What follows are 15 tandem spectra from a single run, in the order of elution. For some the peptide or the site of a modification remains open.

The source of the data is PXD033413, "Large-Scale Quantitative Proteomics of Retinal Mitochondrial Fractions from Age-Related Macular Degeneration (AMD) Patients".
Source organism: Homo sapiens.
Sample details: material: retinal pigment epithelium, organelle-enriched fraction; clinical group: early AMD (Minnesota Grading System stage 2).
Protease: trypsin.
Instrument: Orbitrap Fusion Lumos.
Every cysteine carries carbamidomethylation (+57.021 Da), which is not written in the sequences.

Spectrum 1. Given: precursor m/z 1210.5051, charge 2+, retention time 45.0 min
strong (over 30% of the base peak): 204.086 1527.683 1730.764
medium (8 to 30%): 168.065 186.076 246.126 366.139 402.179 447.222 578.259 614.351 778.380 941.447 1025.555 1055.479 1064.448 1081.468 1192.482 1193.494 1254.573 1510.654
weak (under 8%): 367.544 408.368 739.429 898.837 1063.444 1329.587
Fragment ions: 168.065 HexNAc-2H2O oxonium, 186.076 HexNAc-H2O oxonium, 204.086 HexNAc oxonium, 246.126 a2, 366.139 HexHexNAc oxonium, 402.179 b3, 447.222 y4, 578.259 y5, 778.380 y7, 941.447 y8, 1055.479 y9, 1064.448 b9-NH3, 1081.468 b9, 1193.494 b10-NH3, 1254.573 y11, 1527.683 Y0, 1730.764 Y1
Proposed sequence: CIQAN(+892.32)YSLMENGK [0.90]
Precursor neutral mass: 2418.996 Da

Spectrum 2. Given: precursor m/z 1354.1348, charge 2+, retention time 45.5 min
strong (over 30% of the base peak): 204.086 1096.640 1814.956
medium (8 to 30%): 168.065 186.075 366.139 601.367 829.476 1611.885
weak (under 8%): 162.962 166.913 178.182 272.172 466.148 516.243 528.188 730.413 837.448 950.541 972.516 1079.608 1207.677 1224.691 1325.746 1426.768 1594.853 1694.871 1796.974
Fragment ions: 168.065 HexNAc-2H2O oxonium, 186.075 HexNAc-H2O oxonium, 204.086 HexNAc oxonium, 366.139 HexHexNAc oxonium, 516.243 b5, 528.188 Hex2HexNAc oxonium, 601.367 y6, 730.413 y7, 829.476 y8, 1079.608 y11-NH3, 1096.640 y11, 1207.677 y12-NH3, 1224.691 y12, 1325.746 y13, 1426.768 y14, 1611.885 Y0, 1814.956 Y1
Proposed sequence: AN(+1095.40)TTQPGIVEGGQVLK [0.90]
Precursor neutral mass: 2706.255 Da

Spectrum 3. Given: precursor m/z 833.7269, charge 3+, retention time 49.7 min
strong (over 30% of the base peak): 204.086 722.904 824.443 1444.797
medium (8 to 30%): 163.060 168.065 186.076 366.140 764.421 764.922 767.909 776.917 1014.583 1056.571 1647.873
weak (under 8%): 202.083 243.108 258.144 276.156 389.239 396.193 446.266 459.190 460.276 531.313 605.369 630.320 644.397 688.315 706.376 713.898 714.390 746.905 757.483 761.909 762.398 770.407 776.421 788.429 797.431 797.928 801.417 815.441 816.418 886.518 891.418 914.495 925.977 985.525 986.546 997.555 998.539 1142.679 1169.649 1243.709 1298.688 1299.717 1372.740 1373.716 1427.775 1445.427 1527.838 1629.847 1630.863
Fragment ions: 168.065 HexNAc-2H2O oxonium, 186.076 HexNAc-H2O oxonium, 202.083 b2, 204.086 HexNAc oxonium, 258.144 y2-H2O, 276.156 y2, 366.140 HexHexNAc oxonium, 389.239 y3, 460.276 y4, 531.313 y5, 644.397 y6, 688.315 b6, 722.904 Y0++, 757.483 y7, 801.417 b7, 824.443 Y1++, 886.518 y8, 914.495 b8, 925.977 Y2++, 985.525 b9, 997.555 y9-NH3, 1014.583 y9, 1056.571 b10, 1142.679 y10, 1169.649 b11, 1243.709 y11, 1298.688 b12, 1444.797 Y0, 1647.873 Y1
Proposed sequence: N(+1054.37)STKQEILAALEK [0.90]
Precursor neutral mass: 2498.159 Da

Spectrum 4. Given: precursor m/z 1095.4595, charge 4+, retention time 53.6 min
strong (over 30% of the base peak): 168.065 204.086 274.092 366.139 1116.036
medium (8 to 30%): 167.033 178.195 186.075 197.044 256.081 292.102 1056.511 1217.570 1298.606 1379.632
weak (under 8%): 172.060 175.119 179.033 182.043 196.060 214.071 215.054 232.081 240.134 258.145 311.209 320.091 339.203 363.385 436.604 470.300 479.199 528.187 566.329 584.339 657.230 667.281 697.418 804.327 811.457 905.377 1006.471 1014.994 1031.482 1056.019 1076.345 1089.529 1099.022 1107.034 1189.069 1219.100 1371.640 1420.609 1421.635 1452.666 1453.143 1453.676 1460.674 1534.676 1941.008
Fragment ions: 168.065 HexNAc-2H2O oxonium, 175.119 y1, 186.075 HexNAc-H2O oxonium, 204.086 HexNAc oxonium, 240.134 b3-H2O, 258.145 b3, 274.092 NeuAc-H2O oxonium, 292.102 NeuAc oxonium, 339.203 b4-H2O, 366.139 HexHexNAc oxonium, 470.300 b5, 479.199 y4, 528.187 Hex2HexNAc oxonium, 566.329 b6-H2O, 584.339 b6, 657.230 HexHexNAcNeuAc oxonium, 667.281 y6, 697.418 b7, 804.327 y7, 811.457 b8, 905.377 y8, 1116.036 Y1++, 1189.069 Y1+Fuc++, 1217.570 Y2++, 1298.606 Y3++, 1379.632 Y4++, 1460.674 Y5++
Proposed sequence: VASVININPN(+2350.83)TTHSTGSCR [0.90]
Precursor neutral mass: 4377.809 Da

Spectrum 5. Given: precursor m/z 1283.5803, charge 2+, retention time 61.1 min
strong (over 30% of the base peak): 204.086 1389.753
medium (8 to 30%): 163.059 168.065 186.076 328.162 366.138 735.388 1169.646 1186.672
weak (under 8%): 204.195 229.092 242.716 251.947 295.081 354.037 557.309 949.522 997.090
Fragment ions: 168.065 HexNAc-2H2O oxonium, 186.076 HexNAc-H2O oxonium, 204.086 HexNAc oxonium, 229.092 b2, 328.162 b3, 366.138 HexHexNAc oxonium, 1186.672 Y0, 1389.753 Y1
Proposed sequence: NNVITLN(+1378.48)ITGK isolated at M+1 [0.90]
Precursor neutral mass: 2565.146 Da (M+1 peak)

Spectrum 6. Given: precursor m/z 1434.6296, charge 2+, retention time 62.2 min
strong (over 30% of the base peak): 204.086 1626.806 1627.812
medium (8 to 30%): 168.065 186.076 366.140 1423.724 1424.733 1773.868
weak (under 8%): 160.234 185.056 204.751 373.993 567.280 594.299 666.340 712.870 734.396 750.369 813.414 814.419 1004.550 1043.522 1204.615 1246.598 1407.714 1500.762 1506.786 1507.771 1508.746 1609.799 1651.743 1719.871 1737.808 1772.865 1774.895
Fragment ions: 168.065 HexNAc-2H2O oxonium, 186.076 HexNAc-H2O oxonium, 204.086 HexNAc oxonium, 366.140 HexHexNAc oxonium, 567.280 y5, 594.299 b7-NH3, 666.340 y6, 813.414 y7, 1043.522 b11, 1423.724 Y0, 1424.733 Y0 isotope, 1626.806 Y1, 1627.812 Y1 isotope, 1772.865 Y1+Fuc
Proposed sequence: AGPN(+1444.53)GTLFVADAYK [0.90]
Precursor neutral mass: 2867.245 Da

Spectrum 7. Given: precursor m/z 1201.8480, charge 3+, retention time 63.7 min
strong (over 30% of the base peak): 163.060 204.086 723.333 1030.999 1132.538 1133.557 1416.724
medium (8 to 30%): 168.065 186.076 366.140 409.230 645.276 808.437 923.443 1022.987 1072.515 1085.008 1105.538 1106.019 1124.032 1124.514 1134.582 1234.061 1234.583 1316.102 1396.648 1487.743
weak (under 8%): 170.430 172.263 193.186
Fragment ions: 168.065 HexNAc-2H2O oxonium, 186.076 HexNAc-H2O oxonium, 204.086 HexNAc oxonium, 366.140 HexHexNAc oxonium, 409.230 y3, 645.276 b6, 723.333 y6, 808.437 y14++, 923.443 y8, 1030.999 Y0++, 1132.538 Y1++, 1234.061 Y2++, 1416.724 y12, 1487.743 y13
Proposed sequence: N(+1540.53)ESDKAPWPLSLPGCPHR isolated at M+2 [0.90]
Precursor neutral mass: 3602.522 Da (M+2 peak)

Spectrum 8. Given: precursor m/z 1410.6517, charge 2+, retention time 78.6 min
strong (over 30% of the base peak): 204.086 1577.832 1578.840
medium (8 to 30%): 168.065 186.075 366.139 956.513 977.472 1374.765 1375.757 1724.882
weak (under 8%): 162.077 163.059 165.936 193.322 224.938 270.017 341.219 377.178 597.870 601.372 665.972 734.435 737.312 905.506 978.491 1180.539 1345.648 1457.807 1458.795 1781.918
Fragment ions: -
Proposed sequence: not identified
Precursor neutral mass: 2819.289 Da

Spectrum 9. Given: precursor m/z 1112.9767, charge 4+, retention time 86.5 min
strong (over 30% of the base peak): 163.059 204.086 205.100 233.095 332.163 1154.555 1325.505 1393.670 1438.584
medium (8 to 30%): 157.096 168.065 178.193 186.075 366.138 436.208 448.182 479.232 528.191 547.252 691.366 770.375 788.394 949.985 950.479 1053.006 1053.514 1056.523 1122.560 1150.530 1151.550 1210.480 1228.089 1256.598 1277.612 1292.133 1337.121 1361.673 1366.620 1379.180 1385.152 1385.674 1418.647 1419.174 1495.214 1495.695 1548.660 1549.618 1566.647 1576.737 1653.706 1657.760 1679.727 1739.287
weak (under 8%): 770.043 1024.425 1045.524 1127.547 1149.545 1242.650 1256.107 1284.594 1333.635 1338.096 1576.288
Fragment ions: 168.065 HexNAc-2H2O oxonium, 186.075 HexNAc-H2O oxonium, 204.086 HexNAc oxonium, 205.100 a2, 233.095 b2, 332.163 b3, 366.138 HexHexNAc oxonium, 479.232 b4, 528.191 Hex2HexNAc oxonium, 691.366 y6, 788.394 y7-H2O, 1053.006 y18++, 1053.514 y18++ isotope, 1056.523 y9, 1242.650 y11, 1277.612 b11-CH4SO, 1292.133 Y0++, 1393.670 Y1++, 1495.214 Y2++
Proposed sequence: TMVFPVM(+15.99)YLN(+1864.63)ESVHIDKETASR isolated at M+1 [0.90]
Precursor neutral mass: 4447.878 Da (M+1 peak)

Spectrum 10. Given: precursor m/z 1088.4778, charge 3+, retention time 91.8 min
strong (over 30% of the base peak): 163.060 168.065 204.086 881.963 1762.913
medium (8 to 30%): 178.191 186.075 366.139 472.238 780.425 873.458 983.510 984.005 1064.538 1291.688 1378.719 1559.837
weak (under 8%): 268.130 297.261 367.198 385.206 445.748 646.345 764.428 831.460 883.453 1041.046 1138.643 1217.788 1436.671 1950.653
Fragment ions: 168.065 HexNAc-2H2O oxonium, 186.075 HexNAc-H2O oxonium, 204.086 HexNAc oxonium, 268.130 b3-H2O, 366.139 HexHexNAc oxonium, 367.198 b4-H2O, 385.206 b4, 472.238 b5, 646.345 y5-NH3, 764.428 y6, 780.425 Y0++, 881.963 Y1++, 983.510 Y2++, 984.005 Y2++ isotope, 1064.538 Y3++, 1559.837 Y0, 1762.913 Y1
Proposed sequence: TPSVSPN(+1702.58)ITQLFQK isolated at M+1 [0.90]
Precursor neutral mass: 3262.412 Da (M+1 peak)

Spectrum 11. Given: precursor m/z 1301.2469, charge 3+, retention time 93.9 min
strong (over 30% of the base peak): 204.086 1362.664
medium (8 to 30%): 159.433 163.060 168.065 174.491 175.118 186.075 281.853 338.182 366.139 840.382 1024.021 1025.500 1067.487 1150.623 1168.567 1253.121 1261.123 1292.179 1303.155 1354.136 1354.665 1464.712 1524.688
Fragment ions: -
Proposed sequence: not identified
Precursor neutral mass: 3900.719 Da

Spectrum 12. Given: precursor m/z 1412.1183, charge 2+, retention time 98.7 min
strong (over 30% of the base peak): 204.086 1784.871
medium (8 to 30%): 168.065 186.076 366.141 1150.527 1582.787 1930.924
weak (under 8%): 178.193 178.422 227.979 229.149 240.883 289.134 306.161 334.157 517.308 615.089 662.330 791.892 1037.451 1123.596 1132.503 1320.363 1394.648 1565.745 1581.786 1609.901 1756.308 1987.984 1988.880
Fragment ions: -
Proposed sequence: not identified
Precursor neutral mass: 2822.222 Da

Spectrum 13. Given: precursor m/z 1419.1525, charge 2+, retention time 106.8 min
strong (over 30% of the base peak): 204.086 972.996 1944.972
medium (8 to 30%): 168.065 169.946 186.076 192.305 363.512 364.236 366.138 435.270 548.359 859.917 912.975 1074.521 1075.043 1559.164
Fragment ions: 168.065 HexNAc-2H2O oxonium, 186.076 HexNAc-H2O oxonium, 204.086 HexNAc oxonium, 364.236 b3, 366.138 HexHexNAc oxonium, 435.270 b4, 548.359 b5, 972.996 Y1++, 1074.521 Y2++, 1944.972 Y1
Proposed sequence: LLHALGGDDFLGMLN(+1095.40)R [0.90]
Precursor neutral mass: 2836.290 Da

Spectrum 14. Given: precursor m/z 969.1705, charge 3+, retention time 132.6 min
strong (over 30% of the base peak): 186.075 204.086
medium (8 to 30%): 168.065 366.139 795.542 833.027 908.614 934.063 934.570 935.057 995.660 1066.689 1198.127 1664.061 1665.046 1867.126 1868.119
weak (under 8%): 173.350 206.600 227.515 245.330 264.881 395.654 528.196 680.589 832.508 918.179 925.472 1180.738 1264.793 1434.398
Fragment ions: 168.065 HexNAc-2H2O oxonium, 186.075 HexNAc-H2O oxonium, 204.086 HexNAc oxonium, 366.139 HexHexNAc oxonium, 528.196 Hex2HexNAc oxonium, 795.542 y7, 908.614 y8, 934.063 Y1++, 934.570 Y1++ isotope, 995.660 y9, 1066.689 y10, 1180.738 y11, 1664.061 Y0, 1867.126 Y1, 1868.119 Y1 isotope
Proposed sequence: ELKLNASLPALLLIR, glycosylated (about 1241 Da of glycan, composition uncertain) [0.90]
Precursor neutral mass: 2904.490 Da

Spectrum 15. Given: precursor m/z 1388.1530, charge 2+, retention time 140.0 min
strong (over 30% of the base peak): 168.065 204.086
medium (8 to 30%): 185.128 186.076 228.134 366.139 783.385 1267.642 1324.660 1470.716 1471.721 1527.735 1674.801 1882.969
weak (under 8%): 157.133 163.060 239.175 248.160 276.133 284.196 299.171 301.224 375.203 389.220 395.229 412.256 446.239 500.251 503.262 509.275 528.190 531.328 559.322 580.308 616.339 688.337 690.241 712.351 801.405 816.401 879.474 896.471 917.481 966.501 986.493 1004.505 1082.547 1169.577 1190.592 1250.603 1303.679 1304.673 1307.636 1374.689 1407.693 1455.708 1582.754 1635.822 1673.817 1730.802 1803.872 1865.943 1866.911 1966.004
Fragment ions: -
Proposed sequence: not identified
Precursor neutral mass: 2774.291 Da